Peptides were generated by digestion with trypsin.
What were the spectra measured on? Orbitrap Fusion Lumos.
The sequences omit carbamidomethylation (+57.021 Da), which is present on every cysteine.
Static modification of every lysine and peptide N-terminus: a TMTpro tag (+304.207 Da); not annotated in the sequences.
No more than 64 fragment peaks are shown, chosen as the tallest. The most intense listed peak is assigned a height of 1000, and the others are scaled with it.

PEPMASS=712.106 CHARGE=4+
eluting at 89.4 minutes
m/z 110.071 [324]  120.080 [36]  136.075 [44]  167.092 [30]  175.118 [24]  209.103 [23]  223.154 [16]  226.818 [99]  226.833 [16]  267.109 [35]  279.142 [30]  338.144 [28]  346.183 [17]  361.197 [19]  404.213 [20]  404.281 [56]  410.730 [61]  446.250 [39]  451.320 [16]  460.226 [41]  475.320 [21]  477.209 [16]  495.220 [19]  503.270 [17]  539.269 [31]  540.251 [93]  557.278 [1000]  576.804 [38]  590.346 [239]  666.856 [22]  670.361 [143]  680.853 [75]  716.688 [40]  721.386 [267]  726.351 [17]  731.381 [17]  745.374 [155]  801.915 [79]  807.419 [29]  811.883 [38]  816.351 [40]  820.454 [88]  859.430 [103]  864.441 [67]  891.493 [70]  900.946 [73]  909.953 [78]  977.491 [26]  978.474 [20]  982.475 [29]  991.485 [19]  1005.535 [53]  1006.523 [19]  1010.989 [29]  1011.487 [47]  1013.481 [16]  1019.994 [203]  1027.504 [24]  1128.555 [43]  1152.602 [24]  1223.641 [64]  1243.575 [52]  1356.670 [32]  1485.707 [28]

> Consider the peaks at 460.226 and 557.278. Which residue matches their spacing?
It works out to 97.052, which fits proline (P) (residue mass 97.053).

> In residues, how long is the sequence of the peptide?
Its length is 23 residues.

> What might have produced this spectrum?
* VADMVANFAHEIDTYGHIPNGNR (99%)

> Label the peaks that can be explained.
Imm-H 110.071, Imm-F 120.080, Imm-Y 136.075, y1 175.118, int. AH 209.103, int. HE 267.109, y5^2 279.142, int. AHE 338.144, y3 346.183, y7^2 404.213, b1 404.281, y4 460.226, b2 475.320, int. HEID 495.220, y5-NH3 540.251, y5 557.278, b3 590.346, y6 670.361, b10^2 680.853, b4 721.386, b11^2 745.374, b12^2 801.915, y7 807.419, y14^2 811.883, b5 820.454, b13^2 859.430, y8 864.441, b6 891.493, b14-H2O^2 900.946, b14^2 909.953, b15-H2O^2 982.475, b15^2 991.485, b7 1005.535, b16-H2O^2 1010.989, b16-NH3^2 1011.487, y18^2 1013.481, b16^2 1019.994, y9 1027.504, y10 1128.555, b8 1152.602, b9 1223.641, y11 1243.575, y12 1356.670, y13 1485.707

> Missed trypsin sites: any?
It has none.

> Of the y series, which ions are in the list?
y1, y3, y4, y5, y6, y7, y8, y9, y10, y11, y12, y13, y14 and y18.

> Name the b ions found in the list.
b1, b2, b3, b4, b5, b6, b7, b8, b9, b10, b11, b12, b13, b14, b15 and b16.